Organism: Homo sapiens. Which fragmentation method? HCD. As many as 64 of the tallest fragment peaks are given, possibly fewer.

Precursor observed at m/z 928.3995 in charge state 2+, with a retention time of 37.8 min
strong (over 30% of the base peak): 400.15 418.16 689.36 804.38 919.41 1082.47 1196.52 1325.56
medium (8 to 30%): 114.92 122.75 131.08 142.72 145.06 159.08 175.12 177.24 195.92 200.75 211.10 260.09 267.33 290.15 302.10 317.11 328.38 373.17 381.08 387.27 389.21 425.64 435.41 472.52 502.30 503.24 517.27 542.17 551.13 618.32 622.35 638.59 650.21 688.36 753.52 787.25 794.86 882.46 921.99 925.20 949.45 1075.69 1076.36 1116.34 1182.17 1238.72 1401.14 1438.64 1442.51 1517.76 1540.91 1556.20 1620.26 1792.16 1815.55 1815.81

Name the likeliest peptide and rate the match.
TGSGDIENYN[Deamidated]DATQVRD (0.99)

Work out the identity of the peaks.
919.41 y8
1325.56 y11
804.38 y7
689.36 y6
1196.52 y10
1082.47 y9
400.15 b5-H2O
418.16 b5
1438.64 y12
317.11 int(GSGD)
290.15 y2
517.27 y4
389.21 y3
159.08 b2
618.32 y5
145.06 int(GS)
302.10 int(N[Deamidated]DA)
131.08 a2
260.09 int(SGD)
373.17 int(SGDI)

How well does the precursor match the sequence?
The m/z calculates to 928.4007, so the error is -1.3 ppm.

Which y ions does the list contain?
y2, y3, y4, y5, y6, y7, y8, y9, y10, y11 and y12.